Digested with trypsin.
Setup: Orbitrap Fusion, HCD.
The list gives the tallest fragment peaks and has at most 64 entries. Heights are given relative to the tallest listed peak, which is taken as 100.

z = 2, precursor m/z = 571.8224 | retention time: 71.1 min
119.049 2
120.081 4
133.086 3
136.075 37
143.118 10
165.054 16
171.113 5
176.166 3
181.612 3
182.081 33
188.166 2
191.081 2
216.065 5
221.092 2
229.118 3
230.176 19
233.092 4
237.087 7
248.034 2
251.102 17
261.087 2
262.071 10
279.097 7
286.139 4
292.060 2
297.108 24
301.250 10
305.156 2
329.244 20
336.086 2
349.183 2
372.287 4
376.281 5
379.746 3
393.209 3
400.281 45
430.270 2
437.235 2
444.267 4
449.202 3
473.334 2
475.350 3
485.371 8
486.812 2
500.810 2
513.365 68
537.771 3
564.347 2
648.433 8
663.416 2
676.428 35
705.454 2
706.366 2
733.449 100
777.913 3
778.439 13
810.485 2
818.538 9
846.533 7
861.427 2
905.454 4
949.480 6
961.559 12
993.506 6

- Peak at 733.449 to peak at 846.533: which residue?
  Here the gap is 113.084, a match for leucine or isoleucine (L/I) with its residue mass of 113.084.

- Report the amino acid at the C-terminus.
  Y, tyrosine.

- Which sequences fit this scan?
  - (+229.16)-VALYGIDY | 99%

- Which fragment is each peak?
  imm(Y) 136.075; GI-CO internal 143.118; GI internal 171.113; y1 182.081; YG internal 221.092; ID internal 229.118; y2-H2O 279.097; GID internal 286.139; y2 297.108; a1 301.250; b1 329.244; a2 372.287; b2 400.281; y4-H2O 449.202; a3 485.371; b3 513.365; a4 648.433; b4 676.428; a5 705.454; b5 733.449; a6 818.538; b6 846.533; b7 961.559

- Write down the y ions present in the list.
  y1 and y2.

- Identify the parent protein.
  Formate acetyltransferase 1 (pflB, P09373), residues 185 to 192.

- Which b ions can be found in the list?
  b1, b2, b3, b4, b5, b6 and b7.